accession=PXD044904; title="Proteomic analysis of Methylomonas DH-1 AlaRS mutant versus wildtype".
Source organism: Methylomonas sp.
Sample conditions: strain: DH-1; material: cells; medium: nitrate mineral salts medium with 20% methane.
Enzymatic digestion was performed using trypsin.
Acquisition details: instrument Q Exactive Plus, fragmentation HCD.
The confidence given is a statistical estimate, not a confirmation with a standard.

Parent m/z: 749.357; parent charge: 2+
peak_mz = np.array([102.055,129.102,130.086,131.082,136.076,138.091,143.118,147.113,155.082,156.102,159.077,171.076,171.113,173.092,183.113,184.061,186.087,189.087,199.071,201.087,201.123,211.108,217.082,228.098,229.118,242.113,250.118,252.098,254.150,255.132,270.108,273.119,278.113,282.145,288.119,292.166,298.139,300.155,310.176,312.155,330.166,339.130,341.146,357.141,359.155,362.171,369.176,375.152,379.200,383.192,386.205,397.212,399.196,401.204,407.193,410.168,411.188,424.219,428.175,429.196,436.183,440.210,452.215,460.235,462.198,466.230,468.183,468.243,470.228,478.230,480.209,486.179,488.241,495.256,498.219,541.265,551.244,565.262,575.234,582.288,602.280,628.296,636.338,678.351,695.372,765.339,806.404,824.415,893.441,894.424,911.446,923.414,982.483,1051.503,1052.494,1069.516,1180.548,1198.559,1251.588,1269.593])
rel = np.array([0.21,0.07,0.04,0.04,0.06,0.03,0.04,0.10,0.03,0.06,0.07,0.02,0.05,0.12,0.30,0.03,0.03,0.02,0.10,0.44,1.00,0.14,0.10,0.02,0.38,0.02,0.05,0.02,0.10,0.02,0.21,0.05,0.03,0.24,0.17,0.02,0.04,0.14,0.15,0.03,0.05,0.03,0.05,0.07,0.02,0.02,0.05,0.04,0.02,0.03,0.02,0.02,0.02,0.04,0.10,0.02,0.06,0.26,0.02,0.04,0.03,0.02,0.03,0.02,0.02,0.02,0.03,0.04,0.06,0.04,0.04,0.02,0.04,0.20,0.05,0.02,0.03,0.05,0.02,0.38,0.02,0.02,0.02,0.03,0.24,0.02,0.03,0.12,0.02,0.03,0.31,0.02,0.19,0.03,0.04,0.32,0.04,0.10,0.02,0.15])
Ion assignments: 102.055 is a1, 129.102 is y1-H2O, 130.086 is y1-NH3, 131.082 is int. SA-CO, 136.076 is immonium Y, 143.118 is int. VA-CO, 147.113 is y1, 159.077 is int. SA, 171.113 is int. VA, 173.092 is int. AE-CO, 186.087 is int. AN, 189.087 is int. ES-CO, 199.071 is int. ES-H2O, 201.087 is int. AE, 201.123 is a2, 211.108 is b2-H2O, 217.082 is int. ES, 229.118 is b2, 250.118 is int. NY-CO, 270.108 is int. AES-H2O, 273.119 is int. SAN, 278.113 is int. NY, 282.145 is b3-H2O, 288.119 is int. AES, 292.166 is y2-H2O, 300.155 is b3, 310.176 is y2, 312.155 is int. SEL-H2O, 330.166 is int. SEL, 359.155 is int. AESA, 375.152 is int. ESAS, 386.205 is int. LSAN, 401.204 is a4, 407.193 is y3-NH3, 411.188 is b4-H2O, 424.219 is y3, 429.196 is b4, 436.183 is int. SANY, 478.230 is y4-NH3, 495.256 is y4, 498.219 is b5-H2O, 565.262 is y5-NH3, 582.288 is y5, 678.351 is y6-NH3, 695.372 is y6, 806.404 is y7-H2O, 824.415 is y7, 893.441 is y8-H2O, 894.424 is y8-NH3, 911.446 is y8, 982.483 is y9, 1051.503 is y10-H2O, 1052.494 is y10-NH3, 1069.516 is y10, 1180.548 is y11-H2O, 1198.559 is y11, 1251.588 is y12-H2O, 1269.593 is y12
Putative IDs:
- EVAESASELSANYK	very strong, 99%
PTMs: none
Share of listed intensity explained: 82%
Cleavages seen: 12 of 13